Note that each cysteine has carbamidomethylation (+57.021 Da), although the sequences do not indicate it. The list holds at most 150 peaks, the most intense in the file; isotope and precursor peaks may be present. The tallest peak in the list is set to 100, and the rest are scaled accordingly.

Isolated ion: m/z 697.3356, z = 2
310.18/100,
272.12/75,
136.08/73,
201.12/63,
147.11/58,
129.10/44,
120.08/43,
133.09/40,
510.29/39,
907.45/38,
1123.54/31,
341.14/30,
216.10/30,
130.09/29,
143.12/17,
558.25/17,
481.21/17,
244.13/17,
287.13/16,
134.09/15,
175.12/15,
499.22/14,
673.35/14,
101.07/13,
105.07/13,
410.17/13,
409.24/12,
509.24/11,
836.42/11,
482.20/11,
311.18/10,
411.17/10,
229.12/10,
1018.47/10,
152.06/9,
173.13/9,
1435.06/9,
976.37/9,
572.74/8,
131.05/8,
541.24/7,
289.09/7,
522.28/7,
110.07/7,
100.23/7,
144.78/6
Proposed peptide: [Carbamyl]-DISQAYYTVYK
Estimated probability: 99%
Calculated monoisotopic mass: 1392.6561 Da
Error: +0.4 ppm
Share of listed intensity explained: 68%
Protein: Annexin A3 (ANXA3, P12429)
Protein positions: 127-137
Protein's organism: Homo sapiens
Observed mass: 1392.657 Da
Order taken from the database: D1-I2, S3-Q4
Labelled peaks: 101.07 -> imm. Q | 129.10 -> y1-H2O | 130.09 -> y1-NH3 | 131.05 -> a1 | 136.08 -> imm. Y | 147.11 -> y1 | 173.13 -> internal IS-CO | 201.12 -> internal IS | 216.10 -> internal SQ | 244.13 -> a2 | 272.12 -> b2 | 287.13 -> internal SQA | 310.18 -> y2 | 311.18 -> y2 13C | 341.14 -> b3-H2O | 409.24 -> y3 | 499.22 -> internal AYYT | 510.29 -> y4 | 558.25 -> b5 | 673.35 -> y5 | 836.42 -> y6 | 907.45 -> y7

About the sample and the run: Taxon: Homo sapiens. Tissue protein digested; peptides fractionated by basic reversed-phase LC into 12 fractions; label-free LC-MS/MS on Q Exactive (data-dependent acquisition), duplicate injections. enzyme=trypsin. Precursor fragmentation: HCD.